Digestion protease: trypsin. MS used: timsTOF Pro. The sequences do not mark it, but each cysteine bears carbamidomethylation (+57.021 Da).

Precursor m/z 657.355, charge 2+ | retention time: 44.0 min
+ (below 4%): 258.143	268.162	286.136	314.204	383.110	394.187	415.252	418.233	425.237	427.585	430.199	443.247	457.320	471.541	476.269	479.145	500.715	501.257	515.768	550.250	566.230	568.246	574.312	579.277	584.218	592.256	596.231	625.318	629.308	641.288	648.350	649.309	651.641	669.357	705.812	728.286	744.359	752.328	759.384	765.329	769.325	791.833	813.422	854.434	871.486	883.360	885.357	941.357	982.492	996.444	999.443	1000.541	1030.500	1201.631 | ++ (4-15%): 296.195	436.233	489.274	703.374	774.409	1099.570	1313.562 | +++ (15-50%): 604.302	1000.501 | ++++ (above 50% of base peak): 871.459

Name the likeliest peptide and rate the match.
LTVEPAVDASGVR, 0.99

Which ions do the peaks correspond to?
418.233 (y4); 489.274 (y5); 604.302 (y6); 703.374 (y7); 774.409 (y8); 871.459 (y9); 436.233 (y9^2); 1000.501 (y10); 1099.570 (y11); 314.204 (b3); 443.247 (b4); 854.434 (y9-17); 982.492 (y10-18); 296.195 (b3-18); 425.237 (b4-18); 415.252 (a4); 648.350 (p-18^2); 268.162 (internal PAV); 286.136 (internal AVD)

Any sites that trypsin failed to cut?
No, none.

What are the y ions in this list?
y4, y5, y6, y7, y8, y9, y10 and y11.